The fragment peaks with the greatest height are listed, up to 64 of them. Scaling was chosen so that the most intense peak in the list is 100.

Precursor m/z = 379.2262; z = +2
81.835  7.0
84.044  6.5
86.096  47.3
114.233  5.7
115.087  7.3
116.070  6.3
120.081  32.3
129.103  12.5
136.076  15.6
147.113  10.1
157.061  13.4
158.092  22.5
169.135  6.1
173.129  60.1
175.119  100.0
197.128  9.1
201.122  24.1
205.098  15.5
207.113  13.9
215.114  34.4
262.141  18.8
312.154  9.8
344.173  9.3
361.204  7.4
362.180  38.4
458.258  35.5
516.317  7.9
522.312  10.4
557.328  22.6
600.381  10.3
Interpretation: SLVPVDK
Estimated probability: 0.99
Calculated monoisotopic mass: 756.4382 Da; Matched intensity: 40%; Cleavages seen: 5 of 6; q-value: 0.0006; Measured neutral mass: 756.438 Da; Order not shown by the fragments: S1-L2
Interpreted peaks: imm(L/I) at 86.096, y1-H2O+ at 129.103, y1+ at 147.113, a2+ at 173.129, b2+ at 201.122, y2+ at 262.141, int(PVD) at 312.154, y3+ at 361.204, y4+ at 458.258, y5+ at 557.328

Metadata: The sample was obtained from Mus musculus. Protease: trypsin. Mass spectrometer: Orbitrap Exploris 480. Fragmentation method: HCD.